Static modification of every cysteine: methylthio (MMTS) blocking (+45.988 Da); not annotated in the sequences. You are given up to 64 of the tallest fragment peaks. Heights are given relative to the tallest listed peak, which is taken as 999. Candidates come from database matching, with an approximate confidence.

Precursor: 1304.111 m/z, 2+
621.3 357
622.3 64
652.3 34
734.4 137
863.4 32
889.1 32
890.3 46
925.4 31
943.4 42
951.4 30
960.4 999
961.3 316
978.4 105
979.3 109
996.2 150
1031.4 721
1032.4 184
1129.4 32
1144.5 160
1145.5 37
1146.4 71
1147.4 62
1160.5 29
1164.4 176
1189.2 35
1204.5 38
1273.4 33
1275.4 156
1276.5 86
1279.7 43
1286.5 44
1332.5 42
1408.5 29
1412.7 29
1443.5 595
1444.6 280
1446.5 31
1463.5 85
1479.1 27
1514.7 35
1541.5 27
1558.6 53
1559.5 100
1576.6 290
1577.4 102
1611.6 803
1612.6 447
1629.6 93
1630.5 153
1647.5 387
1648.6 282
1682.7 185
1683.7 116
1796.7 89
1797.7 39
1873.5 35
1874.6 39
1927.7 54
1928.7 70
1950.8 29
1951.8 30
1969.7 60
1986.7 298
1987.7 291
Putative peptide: SLGSGYDMNAPAPAMIAPEIPEYGR
Match confidence: confident
Other candidates: nothing close
Molecular formula: C114H175N29O37S2; Share of listed intensity explained: 93%; Backbone bonds with an ion: 13 of 24; Protein: Uncharacterized protein (BEMITA_LOCUS10393, A0A9P0F720); Species: Bemisia tabaci; Order not fixed by the main ion series: S1-D7, P13-A14, P21-R25
Annotated peaks: y5 at 621.3, y6 at 734.4, y7 at 863.4, y8 at 960.4, y9 at 1031.4, y10 at 1144.5, y11 at 1275.4, y13 at 1443.5, y14 at 1514.7, y15 at 1611.6, y16 at 1682.7, y17 at 1796.7, y18 at 1927.7, b10 at 996.2, b12 at 1164.4, b14 at 1332.5, b15 at 1463.5, b16 at 1576.6, b17 at 1647.5, b20 at 1986.7, y8-NH3 at 943.4, b10-H2O at 978.4, b10-NH3 at 979.3, b12-H2O at 1146.4, b15-NH3 at 1446.5, b16-H2O at 1558.6, b16-NH3 at 1559.5, b17-H2O at 1629.6, b17-NH3 at 1630.5, b20-NH3 at 1969.7, a7 at 652.3, y5 isotope at 622.3, y8 isotope at 961.3, y9 isotope at 1032.4, y10 isotope at 1145.5, y11 isotope at 1276.5, y13 isotope at 1444.6, b16 isotope at 1577.4, y15 isotope at 1612.6, b17 isotope at 1648.6, y16 isotope at 1683.7, y17 isotope at 1797.7, y18 isotope at 1928.7, b20 isotope at 1987.7

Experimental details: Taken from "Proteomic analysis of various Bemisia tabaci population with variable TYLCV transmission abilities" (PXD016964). The sample material stems from Bemisia tabaci. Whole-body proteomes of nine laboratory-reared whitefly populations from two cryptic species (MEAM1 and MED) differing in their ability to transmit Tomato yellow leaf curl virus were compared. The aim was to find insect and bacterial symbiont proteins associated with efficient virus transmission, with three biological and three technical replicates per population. Sample conditions: material: whole adult insects; medium: cotton seedlings. Digestion enzyme: trypsin. Acquisition was done on LTQ Orbitrap Velos. Fragment m/z values are accurate only to about 0.5.